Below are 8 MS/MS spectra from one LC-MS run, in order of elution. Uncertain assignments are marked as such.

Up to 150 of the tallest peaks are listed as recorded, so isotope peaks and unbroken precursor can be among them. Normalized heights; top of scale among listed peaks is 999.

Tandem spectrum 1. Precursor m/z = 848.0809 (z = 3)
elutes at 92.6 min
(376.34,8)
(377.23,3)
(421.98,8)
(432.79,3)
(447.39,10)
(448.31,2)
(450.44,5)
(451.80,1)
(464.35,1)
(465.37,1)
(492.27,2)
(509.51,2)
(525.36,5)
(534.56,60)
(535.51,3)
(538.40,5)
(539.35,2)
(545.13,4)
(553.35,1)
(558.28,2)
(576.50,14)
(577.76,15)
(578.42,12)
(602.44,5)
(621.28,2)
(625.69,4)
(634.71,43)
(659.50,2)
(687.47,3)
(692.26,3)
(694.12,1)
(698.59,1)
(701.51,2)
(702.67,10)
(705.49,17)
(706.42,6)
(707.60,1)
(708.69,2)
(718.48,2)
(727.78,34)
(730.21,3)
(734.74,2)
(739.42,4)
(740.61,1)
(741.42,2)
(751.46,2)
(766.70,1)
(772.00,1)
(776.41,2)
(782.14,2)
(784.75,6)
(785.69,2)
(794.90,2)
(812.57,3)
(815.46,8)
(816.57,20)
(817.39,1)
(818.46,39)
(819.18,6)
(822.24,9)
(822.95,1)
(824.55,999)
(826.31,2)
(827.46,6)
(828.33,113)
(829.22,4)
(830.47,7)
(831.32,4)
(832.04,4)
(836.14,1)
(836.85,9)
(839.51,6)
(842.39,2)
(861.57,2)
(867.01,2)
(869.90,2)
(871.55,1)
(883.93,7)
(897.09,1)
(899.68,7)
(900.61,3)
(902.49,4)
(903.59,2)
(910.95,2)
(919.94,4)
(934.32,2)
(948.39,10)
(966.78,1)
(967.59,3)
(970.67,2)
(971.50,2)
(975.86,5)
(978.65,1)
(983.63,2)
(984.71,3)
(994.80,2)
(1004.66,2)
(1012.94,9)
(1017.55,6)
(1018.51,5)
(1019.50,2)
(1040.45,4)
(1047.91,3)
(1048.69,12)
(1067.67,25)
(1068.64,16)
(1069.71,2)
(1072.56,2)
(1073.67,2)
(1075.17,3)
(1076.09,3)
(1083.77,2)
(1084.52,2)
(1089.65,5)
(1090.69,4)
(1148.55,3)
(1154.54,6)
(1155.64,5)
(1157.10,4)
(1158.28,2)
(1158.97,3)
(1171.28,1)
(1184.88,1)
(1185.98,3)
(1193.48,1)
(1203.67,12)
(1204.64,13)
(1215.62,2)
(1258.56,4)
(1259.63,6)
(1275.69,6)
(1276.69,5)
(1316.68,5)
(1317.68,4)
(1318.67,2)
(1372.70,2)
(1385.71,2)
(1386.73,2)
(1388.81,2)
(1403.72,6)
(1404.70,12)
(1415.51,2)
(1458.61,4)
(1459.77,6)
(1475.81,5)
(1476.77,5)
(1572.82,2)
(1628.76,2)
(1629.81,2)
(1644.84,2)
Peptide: [+229.1629]-FSC[+57.0215]WYDADLSPAGHEEAK[+229.1629] via the M+1 peak
Conf.: 80%
Next best: -
Neutral mass: 2541.221 Da (M+1 peak)
Assigned peaks: 534.56 (y8++), 727.78 (y12++), 824.55 (y5-H2O), 1067.67 (y8), 1068.64 (y8 M+1)

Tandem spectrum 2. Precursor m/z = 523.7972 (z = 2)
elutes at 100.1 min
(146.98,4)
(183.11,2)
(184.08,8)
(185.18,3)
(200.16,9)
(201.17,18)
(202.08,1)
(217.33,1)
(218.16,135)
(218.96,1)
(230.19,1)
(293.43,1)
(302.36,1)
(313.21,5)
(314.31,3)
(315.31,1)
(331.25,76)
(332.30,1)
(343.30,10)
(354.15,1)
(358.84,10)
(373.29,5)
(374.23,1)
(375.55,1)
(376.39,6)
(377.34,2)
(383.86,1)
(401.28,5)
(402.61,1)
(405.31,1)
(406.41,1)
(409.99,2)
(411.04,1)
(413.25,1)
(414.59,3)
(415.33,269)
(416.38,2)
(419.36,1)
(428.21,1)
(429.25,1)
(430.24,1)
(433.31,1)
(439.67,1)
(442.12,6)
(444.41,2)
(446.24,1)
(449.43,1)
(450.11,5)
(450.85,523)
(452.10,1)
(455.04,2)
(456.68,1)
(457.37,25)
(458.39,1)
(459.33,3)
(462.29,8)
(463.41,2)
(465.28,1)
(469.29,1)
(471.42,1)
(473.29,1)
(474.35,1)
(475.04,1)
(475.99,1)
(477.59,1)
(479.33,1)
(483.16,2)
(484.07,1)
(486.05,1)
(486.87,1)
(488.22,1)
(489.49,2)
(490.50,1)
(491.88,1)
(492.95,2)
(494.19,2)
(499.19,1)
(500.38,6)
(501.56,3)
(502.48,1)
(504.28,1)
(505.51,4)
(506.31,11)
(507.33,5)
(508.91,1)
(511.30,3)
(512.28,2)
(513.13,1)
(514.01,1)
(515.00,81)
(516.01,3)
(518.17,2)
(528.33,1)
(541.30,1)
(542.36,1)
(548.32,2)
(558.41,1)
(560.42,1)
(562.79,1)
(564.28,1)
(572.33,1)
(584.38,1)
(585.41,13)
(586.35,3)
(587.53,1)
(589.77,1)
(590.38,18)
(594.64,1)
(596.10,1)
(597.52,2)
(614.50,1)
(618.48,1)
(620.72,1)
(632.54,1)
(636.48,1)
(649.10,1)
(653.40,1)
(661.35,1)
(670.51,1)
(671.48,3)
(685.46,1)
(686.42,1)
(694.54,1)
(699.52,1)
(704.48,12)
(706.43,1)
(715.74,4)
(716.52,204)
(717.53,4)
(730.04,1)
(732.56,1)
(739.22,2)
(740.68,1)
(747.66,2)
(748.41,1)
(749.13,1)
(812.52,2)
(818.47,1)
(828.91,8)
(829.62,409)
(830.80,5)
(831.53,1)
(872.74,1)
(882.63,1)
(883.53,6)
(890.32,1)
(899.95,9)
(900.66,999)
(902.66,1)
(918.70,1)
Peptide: [+229.1629]-INAGMLAQ
Conf.: 99%
Next best: -
Molecular formula: C42[13C]4H80N11[15N]O13S
Theoretical neutral mass: 1045.5793 Da
Matched intensity: 63%
Cleavages seen: 4 of 7
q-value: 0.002
Neutral mass: 1045.580 Da
Peptide ends: one end was not made by the enzyme
Residues the ladder does not order: I1-N2, A3-M5
Assigned peaks: 218.16 (y2), 331.25 (y3), 457.37 (b2), 458.39 (b2 M+1), 515.00 (prec-H2O++), 716.52 (b5), 717.53 (b5 M+1), 829.62 (b6), 830.80 (b6 M+1), 900.66 (b7)

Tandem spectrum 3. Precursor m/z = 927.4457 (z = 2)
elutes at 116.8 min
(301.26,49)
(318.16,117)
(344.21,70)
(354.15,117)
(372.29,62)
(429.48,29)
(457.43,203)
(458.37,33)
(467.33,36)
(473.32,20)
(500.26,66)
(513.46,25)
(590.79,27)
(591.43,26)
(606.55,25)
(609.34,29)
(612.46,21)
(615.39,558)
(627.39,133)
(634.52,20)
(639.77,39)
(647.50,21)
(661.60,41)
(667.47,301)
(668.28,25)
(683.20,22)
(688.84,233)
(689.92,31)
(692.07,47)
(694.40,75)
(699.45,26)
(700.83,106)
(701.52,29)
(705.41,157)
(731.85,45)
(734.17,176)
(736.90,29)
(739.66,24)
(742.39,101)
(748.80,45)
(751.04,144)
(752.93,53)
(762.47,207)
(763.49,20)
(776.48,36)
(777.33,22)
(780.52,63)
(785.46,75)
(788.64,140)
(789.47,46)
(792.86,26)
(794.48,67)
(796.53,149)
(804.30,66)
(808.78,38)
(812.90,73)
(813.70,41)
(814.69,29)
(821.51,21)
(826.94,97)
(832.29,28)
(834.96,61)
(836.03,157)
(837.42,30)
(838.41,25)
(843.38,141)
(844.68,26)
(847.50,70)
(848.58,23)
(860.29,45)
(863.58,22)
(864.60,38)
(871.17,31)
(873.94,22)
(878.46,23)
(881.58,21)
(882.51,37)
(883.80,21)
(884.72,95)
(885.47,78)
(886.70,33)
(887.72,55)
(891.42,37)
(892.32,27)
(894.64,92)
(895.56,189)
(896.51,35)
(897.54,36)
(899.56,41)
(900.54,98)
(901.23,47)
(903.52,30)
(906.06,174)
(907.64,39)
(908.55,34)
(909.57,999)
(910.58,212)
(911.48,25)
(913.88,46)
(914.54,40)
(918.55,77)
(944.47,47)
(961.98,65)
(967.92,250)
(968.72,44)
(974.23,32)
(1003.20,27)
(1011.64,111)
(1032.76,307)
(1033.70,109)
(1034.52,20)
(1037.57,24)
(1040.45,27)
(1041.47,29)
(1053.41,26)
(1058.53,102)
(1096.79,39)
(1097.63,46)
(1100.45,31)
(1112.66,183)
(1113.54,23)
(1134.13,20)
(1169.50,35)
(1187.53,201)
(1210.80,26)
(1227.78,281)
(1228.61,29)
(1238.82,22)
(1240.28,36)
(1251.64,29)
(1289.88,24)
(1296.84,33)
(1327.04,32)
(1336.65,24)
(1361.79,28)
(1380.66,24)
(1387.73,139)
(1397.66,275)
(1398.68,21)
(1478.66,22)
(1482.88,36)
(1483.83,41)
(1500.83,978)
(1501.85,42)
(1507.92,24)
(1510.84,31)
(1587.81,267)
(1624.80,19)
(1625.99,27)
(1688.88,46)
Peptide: [+229.1629]-NLPIENTTDC[+57.0215]LSTM[+15.9949]
Conf.: 99%
Next best: -
Molecular formula: C73[13C]4H129N18[15N]O29S2
Theoretical neutral mass: 1852.8750 Da
Matched intensity: 36%
Cleavages seen: 12 of 13
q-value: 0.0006
Neutral mass: 1852.877 Da
Peptide ends: one end was not made by the enzyme
Residues the ladder does not order: P3-I4
Assigned peaks: 344.21 (b1), 354.15 (y3), 457.43 (b2), 458.37 (b2 M+1), 467.33 (y4), 609.34 (y5-H2O), 627.39 (y5), 667.47 (b4), 668.28 (b4 M+1), 742.39 (y6), 796.53 (b5), 843.38 (y7), 910.58 (b6), 911.48 (b6 M+1), 944.47 (y8), 1011.64 (b7), 1040.45 (y9-H2O), 1041.47 (y9-NH3), 1058.53 (y9), 1112.66 (b8), 1113.54 (b8 M+1), 1169.50 (y10-H2O), 1187.53 (y10), 1227.78 (b9), 1228.61 (b9 M+1), 1380.66 (y12-NH3), 1387.73 (b10), 1397.66 (y12), 1398.68 (y12 M+1), 1482.88 (b11-H2O), 1483.83 (b11-NH3), 1500.83 (b11), 1501.85 (b11 M+1), 1587.81 (b12), 1688.88 (b13)

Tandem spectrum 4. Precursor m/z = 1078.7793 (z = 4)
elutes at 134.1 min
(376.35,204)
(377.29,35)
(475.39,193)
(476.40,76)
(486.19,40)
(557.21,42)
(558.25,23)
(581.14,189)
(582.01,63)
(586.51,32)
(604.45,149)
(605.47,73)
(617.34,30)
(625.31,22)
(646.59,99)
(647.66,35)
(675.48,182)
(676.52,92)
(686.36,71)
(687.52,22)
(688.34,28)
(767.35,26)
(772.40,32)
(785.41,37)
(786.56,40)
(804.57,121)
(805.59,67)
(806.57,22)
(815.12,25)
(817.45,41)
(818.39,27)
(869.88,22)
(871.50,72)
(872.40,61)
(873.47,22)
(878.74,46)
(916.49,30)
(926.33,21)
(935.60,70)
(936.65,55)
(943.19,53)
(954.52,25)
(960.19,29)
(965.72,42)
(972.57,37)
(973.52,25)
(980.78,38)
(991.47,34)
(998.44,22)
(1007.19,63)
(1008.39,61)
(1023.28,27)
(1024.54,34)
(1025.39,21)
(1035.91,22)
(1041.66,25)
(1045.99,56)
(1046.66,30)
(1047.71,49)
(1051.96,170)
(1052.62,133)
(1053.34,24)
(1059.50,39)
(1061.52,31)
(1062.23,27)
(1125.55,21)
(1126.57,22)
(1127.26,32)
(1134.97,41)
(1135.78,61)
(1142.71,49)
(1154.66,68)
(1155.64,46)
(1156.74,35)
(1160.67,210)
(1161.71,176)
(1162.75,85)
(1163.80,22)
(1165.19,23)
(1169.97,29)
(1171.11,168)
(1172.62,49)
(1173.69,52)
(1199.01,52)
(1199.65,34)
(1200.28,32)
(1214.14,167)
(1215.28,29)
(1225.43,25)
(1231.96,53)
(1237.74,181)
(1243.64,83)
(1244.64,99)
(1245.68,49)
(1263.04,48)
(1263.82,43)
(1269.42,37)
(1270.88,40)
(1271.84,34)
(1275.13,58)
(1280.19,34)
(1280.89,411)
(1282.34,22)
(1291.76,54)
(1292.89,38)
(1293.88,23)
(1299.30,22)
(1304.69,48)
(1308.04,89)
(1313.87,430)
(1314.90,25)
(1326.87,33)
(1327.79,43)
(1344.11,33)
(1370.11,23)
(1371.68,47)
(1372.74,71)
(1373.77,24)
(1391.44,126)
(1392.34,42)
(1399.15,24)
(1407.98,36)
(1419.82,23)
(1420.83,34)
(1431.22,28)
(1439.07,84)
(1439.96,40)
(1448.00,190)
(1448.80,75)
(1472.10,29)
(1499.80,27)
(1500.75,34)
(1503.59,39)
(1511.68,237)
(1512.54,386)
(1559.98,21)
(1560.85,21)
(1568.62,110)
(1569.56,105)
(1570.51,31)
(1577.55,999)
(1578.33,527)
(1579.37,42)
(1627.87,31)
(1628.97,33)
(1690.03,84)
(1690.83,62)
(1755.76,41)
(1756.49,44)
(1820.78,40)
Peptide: TQHEEFVTSLAQQQQQQQQQQQQLQMPQMEAEVK[+229.1629]
Conf.: 99%
Next best: -
Molecular formula: C178[13C]4H292N53[15N]O63S2
Theoretical neutral mass: 4311.0851 Da
Matched intensity: 25%
Cleavages seen: 18 of 33
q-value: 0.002
Neutral mass: 4311.088 Da
Residues the ladder does not order: T1-E5, Q14-L24, P27-Q28
Assigned peaks: 376.35 (y1), 377.29 (y1 M+1), 475.39 (y2), 476.40 (y2 M+1), 581.14 (y8++), 604.45 (y3), 605.47 (y3 M+1), 625.31 (b5), 646.59 (y9++), 675.48 (y4), 676.52 (y4 M+1), 772.40 (b6), 804.57 (y5), 805.59 (y5 M+1), 871.50 (b7), 935.60 (y6), 954.52 (b8-H2O), 972.57 (b8), 973.52 (b8 M+1), 1059.50 (b9), 1160.67 (y8), 1161.71 (y8 M+1), 1172.62 (b10), 1243.64 (b11), 1291.76 (y9), 1292.89 (y9 M+1), 1371.68 (b12), 1419.82 (y10), 1499.80 (b13), 1511.68 (b25++)

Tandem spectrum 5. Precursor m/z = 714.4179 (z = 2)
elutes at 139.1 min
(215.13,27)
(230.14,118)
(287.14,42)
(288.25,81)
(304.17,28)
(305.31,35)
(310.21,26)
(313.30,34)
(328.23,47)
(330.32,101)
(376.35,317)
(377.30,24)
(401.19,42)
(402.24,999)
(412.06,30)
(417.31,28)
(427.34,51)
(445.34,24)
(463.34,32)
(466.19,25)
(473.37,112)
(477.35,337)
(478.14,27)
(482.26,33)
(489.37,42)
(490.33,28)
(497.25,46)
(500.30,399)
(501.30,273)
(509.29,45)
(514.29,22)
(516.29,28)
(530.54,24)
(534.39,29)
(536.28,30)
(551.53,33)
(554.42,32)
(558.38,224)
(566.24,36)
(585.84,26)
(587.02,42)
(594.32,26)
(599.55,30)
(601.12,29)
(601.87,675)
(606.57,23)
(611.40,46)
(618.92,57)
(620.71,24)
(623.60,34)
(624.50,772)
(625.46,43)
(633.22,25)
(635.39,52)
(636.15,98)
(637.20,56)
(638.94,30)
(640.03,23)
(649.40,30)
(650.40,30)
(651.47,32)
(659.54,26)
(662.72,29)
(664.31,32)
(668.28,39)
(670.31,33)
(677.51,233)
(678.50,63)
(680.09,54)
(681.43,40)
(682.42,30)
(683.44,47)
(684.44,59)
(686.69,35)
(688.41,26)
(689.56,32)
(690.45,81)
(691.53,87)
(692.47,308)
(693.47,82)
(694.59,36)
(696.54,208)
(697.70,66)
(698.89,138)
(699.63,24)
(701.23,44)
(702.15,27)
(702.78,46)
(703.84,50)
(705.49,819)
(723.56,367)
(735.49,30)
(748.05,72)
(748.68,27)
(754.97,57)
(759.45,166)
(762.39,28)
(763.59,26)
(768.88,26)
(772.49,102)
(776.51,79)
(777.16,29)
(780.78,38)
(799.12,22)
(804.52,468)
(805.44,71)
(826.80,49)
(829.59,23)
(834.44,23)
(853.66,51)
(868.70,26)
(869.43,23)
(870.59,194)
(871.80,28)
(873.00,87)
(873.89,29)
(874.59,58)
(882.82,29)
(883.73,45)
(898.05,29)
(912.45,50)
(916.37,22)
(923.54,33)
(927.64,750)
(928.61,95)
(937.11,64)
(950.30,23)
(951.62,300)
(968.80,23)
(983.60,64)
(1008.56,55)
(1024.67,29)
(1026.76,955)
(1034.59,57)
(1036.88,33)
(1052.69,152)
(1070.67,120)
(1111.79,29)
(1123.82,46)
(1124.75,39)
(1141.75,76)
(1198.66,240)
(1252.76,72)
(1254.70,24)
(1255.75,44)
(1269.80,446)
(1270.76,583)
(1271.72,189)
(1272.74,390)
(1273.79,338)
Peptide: [+229.1629]-GN[+0.9840]VGFVFTK[+229.1629]
Conf.: 99%
Next best: -
Molecular formula: C62[13C]8H108N12[15N]2O17
Theoretical neutral mass: 1426.8226 Da
Matched intensity: 38%
Cleavages seen: 8 of 8
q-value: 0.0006
Neutral mass: 1426.821 Da
Residues the ladder does not order: none
Assigned peaks: 376.35 (y1), 377.30 (y1 M+1), 402.24 (b2), 473.37 (a3), 477.35 (y2), 558.38 (b4), 624.50 (y3), 625.46 (y3 M+1), 688.41 (b5-NH3), 723.56 (y4), 804.52 (b6), 805.44 (b6 M+1), 870.59 (y5), 927.64 (y6), 928.61 (y6 M+1), 951.62 (b7), 1026.76 (y7), 1034.59 (b8-H2O), 1052.69 (b8), 1141.75 (y8)

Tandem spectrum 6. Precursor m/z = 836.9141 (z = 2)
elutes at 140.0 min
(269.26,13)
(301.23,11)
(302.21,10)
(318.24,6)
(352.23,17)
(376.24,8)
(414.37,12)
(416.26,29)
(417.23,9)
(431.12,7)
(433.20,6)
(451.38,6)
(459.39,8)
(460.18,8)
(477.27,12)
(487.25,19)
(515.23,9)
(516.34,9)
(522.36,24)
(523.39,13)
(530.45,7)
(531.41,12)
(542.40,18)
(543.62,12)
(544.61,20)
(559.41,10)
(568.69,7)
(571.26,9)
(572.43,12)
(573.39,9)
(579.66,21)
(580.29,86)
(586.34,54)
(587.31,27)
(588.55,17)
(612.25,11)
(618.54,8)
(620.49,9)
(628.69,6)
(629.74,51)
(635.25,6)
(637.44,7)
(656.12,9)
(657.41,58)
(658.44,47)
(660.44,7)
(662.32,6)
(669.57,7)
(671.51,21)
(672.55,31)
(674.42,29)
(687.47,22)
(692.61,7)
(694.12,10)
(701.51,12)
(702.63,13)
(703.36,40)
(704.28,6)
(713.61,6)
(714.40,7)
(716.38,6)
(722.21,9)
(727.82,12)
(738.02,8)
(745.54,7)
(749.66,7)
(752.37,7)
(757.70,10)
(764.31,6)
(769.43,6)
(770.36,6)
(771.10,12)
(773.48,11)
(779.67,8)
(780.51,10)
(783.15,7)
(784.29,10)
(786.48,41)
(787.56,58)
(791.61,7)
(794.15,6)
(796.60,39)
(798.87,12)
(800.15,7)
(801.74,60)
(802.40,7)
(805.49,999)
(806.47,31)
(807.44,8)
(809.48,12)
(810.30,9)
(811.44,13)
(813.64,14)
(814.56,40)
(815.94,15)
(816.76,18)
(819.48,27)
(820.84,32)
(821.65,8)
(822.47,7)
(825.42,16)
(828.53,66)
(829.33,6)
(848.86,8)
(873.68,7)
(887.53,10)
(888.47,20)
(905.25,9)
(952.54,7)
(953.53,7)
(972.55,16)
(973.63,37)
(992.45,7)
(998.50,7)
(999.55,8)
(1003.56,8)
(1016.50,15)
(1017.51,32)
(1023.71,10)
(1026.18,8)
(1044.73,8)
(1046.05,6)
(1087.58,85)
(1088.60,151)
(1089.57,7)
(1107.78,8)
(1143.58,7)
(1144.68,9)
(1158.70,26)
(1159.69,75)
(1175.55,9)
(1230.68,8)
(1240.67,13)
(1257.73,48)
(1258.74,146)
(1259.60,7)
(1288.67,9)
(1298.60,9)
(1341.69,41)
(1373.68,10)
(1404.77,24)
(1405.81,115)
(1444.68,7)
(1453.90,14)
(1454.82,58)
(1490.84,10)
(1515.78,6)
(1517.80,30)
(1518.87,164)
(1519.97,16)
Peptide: [+229.1629]-ALQDEWDAVM[+15.9949]LH
Conf.: 90%
Next best: -
Molecular formula: C71[13C]4H114N17[15N]O23S
Theoretical neutral mass: 1671.8129 Da
Matched intensity: 11%
Cleavages seen: 7 of 11
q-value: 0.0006
Neutral mass: 1671.814 Da
Peptide ends: one end was not made by the enzyme
Residues the ladder does not order: A1-D4, W6-D7
Assigned peaks: 416.26 (y3), 417.23 (y3 M+1), 586.34 (y5), 587.31 (y5 M+1), 657.41 (b4), 786.48 (b5), 1087.58 (b7), 1158.70 (b8), 1257.73 (b9), 1404.77 (b10), 1517.80 (b11)

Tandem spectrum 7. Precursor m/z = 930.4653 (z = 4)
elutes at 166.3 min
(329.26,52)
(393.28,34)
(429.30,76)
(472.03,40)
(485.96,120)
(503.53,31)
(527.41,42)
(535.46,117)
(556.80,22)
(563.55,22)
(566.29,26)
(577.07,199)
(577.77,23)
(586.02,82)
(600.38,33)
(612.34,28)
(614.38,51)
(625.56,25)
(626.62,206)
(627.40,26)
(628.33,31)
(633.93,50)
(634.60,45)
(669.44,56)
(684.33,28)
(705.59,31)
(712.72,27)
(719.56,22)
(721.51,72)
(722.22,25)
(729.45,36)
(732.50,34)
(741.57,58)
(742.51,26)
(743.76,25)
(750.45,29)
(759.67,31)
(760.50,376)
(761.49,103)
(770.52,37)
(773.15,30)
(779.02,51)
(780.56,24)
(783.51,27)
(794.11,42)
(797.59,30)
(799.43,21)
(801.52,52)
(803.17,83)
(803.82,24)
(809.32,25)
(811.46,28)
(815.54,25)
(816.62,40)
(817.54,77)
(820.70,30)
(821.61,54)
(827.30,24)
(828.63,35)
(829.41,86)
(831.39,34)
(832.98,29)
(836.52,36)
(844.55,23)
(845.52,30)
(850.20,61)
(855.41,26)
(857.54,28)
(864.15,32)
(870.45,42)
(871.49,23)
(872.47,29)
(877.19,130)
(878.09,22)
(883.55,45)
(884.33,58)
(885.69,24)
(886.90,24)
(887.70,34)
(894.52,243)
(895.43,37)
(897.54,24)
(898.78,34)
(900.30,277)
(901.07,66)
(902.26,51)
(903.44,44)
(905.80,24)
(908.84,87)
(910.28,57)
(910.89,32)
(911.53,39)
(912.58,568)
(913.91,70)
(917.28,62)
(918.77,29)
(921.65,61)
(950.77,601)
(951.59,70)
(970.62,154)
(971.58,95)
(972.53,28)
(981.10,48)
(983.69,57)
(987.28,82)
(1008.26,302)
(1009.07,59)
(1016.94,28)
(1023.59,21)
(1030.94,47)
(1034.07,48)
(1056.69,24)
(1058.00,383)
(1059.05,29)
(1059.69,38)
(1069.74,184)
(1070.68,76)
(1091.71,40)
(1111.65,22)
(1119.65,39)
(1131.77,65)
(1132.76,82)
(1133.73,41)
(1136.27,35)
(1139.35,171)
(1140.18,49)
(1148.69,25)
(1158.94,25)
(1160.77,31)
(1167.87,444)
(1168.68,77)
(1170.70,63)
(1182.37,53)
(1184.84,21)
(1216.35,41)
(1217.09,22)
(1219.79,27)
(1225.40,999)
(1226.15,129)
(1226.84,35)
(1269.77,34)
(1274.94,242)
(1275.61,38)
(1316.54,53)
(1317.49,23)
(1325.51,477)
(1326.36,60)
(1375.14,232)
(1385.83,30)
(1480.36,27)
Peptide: [+229.1629]-VPSSC[+57.0215]PIVTVDGYVDPSGGDRFC[+57.0215]LGQLSN[+0.9840]VHR
Conf.: 60%
Next best: [+229.1629]-VPSSC[+57.0215]PIVTVDGYVDPSGGDRFC[+57.0215]LGQLSNVHR via the M+1 peak 20%; [+229.1629]-VPSSC[+57.0215]PIVTVDGYVDPSGGDRFC[+57.0215]LGQ[+0.9840]LSNVHR 10%
Neutral mass: 3717.832 Da
Assigned peaks for the first candidate: 329.26 (b1), 485.96 (b7++), 535.46 (b8++), 586.02 (b9++), 600.38 (b4), 760.50 (b5), 761.49 (b5 M+1), 803.17 (b13++), 857.54 (b6), 894.52 (y8-NH3), 895.43 (y8-NH3 M+1), 950.77 (y17++), 970.62 (b7), 971.58 (b7 M+1), 987.28 (y27+++), 1008.26 (y18++), 1058.00 (y19++), 1069.74 (b8), 1070.68 (b8 M+1), 1167.87 (y21++), 1170.70 (b9), 1225.40 (y22++), 1269.77 (b10), 1274.94 (y23++), 1325.51 (y24++), 1375.14 (y25++)

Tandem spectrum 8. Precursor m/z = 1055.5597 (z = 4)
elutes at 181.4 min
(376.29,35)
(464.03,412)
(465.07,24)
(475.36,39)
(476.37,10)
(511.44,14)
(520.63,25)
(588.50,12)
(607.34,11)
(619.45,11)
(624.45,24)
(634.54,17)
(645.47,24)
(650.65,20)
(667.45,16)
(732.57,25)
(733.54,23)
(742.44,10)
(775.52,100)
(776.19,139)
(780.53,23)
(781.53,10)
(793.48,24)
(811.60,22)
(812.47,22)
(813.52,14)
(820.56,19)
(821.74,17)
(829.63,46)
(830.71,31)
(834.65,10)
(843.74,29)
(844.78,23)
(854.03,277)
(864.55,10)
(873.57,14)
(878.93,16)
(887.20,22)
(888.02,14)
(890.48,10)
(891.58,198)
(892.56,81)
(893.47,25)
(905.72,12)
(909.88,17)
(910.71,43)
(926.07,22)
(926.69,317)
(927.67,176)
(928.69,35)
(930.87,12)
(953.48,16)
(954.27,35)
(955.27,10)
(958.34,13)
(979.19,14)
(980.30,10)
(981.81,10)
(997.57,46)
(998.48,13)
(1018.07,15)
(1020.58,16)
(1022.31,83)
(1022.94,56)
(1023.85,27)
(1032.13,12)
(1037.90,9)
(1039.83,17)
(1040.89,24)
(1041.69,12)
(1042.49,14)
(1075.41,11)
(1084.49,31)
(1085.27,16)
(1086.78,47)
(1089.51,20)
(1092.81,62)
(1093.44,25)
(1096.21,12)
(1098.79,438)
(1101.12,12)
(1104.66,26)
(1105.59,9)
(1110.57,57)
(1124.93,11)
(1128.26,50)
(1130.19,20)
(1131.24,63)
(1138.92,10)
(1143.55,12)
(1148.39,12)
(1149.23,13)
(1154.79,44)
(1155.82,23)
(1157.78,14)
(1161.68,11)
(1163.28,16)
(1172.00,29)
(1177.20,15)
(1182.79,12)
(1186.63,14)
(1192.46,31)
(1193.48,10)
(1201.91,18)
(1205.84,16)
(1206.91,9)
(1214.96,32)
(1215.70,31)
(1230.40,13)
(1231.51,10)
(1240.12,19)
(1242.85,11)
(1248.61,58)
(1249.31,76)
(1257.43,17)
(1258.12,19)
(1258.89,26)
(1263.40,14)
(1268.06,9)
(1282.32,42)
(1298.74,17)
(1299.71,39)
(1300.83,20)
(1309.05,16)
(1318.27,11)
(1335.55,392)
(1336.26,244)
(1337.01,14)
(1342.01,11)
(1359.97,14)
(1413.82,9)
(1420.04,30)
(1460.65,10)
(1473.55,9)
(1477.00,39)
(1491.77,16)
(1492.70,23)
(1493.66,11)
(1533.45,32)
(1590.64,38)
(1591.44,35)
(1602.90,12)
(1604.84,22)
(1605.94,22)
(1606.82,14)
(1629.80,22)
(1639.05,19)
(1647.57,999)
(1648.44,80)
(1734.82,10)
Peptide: [+229.1629]-IENFSAPPDVTTTTSSSSSSSSIRPAN[+0.9840]IDLPPSGIVK[+229.1629]
Conf.: 60%
Next best: [+229.1629]-IENFSAPPDVTTTTSSSSSSSSIR[+0.9840]PANIDLPPSGIVK[+229.1629] 25%
Neutral mass: 4218.210 Da
Assigned peaks for the first candidate: 376.29 (y1), 464.03 (y7++), 475.36 (y2), 476.37 (y2 M+1), 645.47 (y4), 732.57 (y5), 776.19 (y13++), 811.60 (y6-H2O), 829.63 (y6), 830.71 (y6 M+1), 854.03 (y14++), 891.58 (b6), 892.56 (b6 M+1), 910.71 (y15++), 926.69 (y7), 927.67 (y7 M+1), 954.27 (y16++), 1154.79 (y9), 1155.82 (y9 M+1), 1172.00 (y21++), 1258.89 (y23++), 1299.71 (b10), 1300.83 (b10 M+1), 1335.55 (b24++), 1477.00 (b27++), 1533.45 (b28++), 1647.57 (b30++)

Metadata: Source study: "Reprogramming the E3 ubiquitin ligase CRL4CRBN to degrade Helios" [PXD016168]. The sample was taken from Homo sapiens. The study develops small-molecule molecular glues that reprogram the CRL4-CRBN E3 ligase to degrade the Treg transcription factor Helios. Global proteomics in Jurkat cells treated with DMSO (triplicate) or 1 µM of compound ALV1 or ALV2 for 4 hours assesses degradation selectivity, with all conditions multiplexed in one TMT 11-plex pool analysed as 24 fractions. Proteolysis was carried out with trypsin. Spectra from Orbitrap Fusion Lumos, fragmentation method CID. The fragment scans are low resolution (about ±0.5 m/z).